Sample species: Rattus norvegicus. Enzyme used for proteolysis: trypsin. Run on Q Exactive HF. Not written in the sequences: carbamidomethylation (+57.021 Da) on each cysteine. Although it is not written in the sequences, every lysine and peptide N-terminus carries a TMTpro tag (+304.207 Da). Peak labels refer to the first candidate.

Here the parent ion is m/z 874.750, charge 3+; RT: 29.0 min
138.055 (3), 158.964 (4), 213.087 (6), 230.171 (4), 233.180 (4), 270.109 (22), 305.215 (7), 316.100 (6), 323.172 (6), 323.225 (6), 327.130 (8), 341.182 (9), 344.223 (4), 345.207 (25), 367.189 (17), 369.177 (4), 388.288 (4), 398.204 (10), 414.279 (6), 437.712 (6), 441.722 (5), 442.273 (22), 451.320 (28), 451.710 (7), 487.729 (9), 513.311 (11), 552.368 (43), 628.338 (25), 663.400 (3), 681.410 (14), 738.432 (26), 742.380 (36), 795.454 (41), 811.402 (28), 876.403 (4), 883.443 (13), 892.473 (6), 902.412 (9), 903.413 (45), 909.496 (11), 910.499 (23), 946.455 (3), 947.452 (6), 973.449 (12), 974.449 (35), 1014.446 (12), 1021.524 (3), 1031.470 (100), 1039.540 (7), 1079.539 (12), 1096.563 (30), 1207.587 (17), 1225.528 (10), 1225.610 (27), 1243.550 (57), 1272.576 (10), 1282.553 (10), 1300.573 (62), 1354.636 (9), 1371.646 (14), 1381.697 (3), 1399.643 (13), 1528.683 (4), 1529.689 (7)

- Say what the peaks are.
  451.320 y1 | 552.368 y2 | 681.410 y3 | 738.432 y4 | 795.454 y5 | 909.496 y6 | 442.273 b1 | 513.311 b2 | 628.338 b3 | 742.380 b4 | 902.412 b5 | 451.710 b5++ | 973.449 b6 | 663.400 y3-H2O | 892.473 y6-NH3 | 1207.587 y9-NH3 | 1225.528 b9-NH3 | 1282.553 b10-NH3 | 414.279 a1 | 270.109 internal GPD | 327.130 internal GPDG | 369.177 internal PDGV | 305.215 cleaved tag

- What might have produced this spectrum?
  HADNCAGPDGVEGENGGETK [99%]

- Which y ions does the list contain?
  y1, y2, y3, y4, y5 and y6.

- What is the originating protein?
  Transcriptional repressor CTCF (Ctcf, Q9R1D1), residues 573 to 592.

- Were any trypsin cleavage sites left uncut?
  It has none.

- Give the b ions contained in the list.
  b1, b2, b3, b4, b5 and b6.